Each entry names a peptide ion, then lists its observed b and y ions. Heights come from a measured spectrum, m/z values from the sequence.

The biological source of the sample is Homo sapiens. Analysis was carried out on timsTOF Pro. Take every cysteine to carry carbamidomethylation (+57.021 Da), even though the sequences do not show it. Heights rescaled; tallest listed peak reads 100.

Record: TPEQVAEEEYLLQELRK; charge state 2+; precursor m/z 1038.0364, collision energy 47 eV
BEGIN PEAKS
303.214 / 58 <y2>,
328.150 / 52 <b3>,
416.298 / 44 <y3>,
456.209 / 100 <b4>,
545.341 / 42 <y4>,
555.277 / 82 <b5>,
626.314 / 40 <b6>,
673.399 / 31 <y5>,
755.357 / 35 <b7>,
786.483 / 36 <y6>,
884.400 / 33 <b8>,
899.567 / 75 <y7>,
1013.442 / 21 <b9>,
1062.631 / 25 <y8>,
1176.505 / 36 <b10>,
1191.673 / 9 <y9>,
1289.590 / 25 <b11>,
1449.758 / 9 <y11>,
1520.796 / 19 <y12>
END PEAKS

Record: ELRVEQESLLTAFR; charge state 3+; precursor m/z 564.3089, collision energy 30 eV
BEGIN PEAKS
393.224 / 92 <y3>,
399.235 / 55 <b3>,
404.240 / 52 <y7 2+>,
442.727 / 74 <b7 2+>,
486.243 / 36 <b8 2+>,
494.272 / 79 <y4>,
498.303 / 44 <b4>,
542.785 / 54 <b9 2+>,
599.327 / 7 <b10 2+>,
607.356 / 58 <y5>,
627.346 / 36 <b5>,
720.440 / 8 <y6>,
755.405 / 100 <b6>,
807.472 / 34 <y7>,
884.447 / 18 <b7>,
936.515 / 44 <y8>,
971.479 / 8 <b8>,
1084.563 / 18 <b9>
END PEAKS

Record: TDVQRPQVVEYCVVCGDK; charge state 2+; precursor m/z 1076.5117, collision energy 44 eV
BEGIN PEAKS
479.192 / 98 <y4>,
578.260 / 89 <y5>,
600.310 / 55 <b5>,
677.329 / 68 <y6>,
837.359 / 100 <y7>,
1023.558 / 19 <b9>,
1574.763 / 74 <b13>,
1673.832 / 47 <b14>
END PEAKS

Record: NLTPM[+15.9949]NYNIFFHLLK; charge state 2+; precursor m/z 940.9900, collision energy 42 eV
BEGIN PEAKS
228.134 / 80 <b2>,
260.197 / 38 <y2>,
329.182 / 100 <b3>,
426.235 / 67 <b4>,
510.340 / 83 <y4>,
657.408 / 74 <y5>,
804.477 / 86 <y6>,
1031.604 / 57 <y8>,
1194.667 / 97 <y9>,
1552.798 / 38 <y12>
END PEAKS

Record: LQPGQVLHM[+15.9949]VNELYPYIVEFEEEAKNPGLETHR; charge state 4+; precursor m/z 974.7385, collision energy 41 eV
BEGIN PEAKS
242.150 / 100 <b2>,
413.226 / 30 <y3>,
524.283 / 23 <b5>,
655.352 / 14 <y5>,
681.845 / 89 <b12 2+>,
736.435 / 26 <b7>,
738.387 / 44 <b13 2+>,
809.426 / 55 <y7>,
868.445 / 27 <b15 2+>,
893.424 / 23 <y15 2+>,
923.469 / 45 <y8>,
942.958 / 40 <y16 2+>,
1006.519 / 33 <b17 2+>,
1122.601 / 30 <y10>,
1129.558 / 14 <y19 2+>,
1211.090 / 34 <y20 2+>,
1389.174 / 29 <y23 2+>,
1509.729 / 13 <y13>,
1637.298 / 18 <y27 2+>
END PEAKS

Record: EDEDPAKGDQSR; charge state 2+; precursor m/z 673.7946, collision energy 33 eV
BEGIN PEAKS
390.210 / 56 <y3>,
505.237 / 53 <y4>,
562.258 / 12 <y5>,
586.199 / 100 <b5>,
761.390 / 92 <y7>,
858.443 / 32 <y8>,
957.380 / 75 <b9>
END PEAKS

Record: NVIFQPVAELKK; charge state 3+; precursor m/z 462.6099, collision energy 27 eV
BEGIN PEAKS
214.119 / 42 <b2>,
275.208 / 17 <y2>,
294.689 / 19 <y5 2+>,
327.203 / 11 <b3>,
388.292 / 22 <y3>,
392.750 / 36 <y7 2+>,
474.271 / 5 <b4>,
517.334 / 26 <y4>,
586.856 / 13 <y10 2+>,
588.372 / 83 <y5>,
602.330 / 12 <b5>,
620.358 / 2 <b11 2+>,
687.440 / 42 <y6>,
699.382 / 5 <b6>,
784.493 / 100 <y7>,
912.551 / 12 <y8>,
1059.620 / 6 <y9>
END PEAKS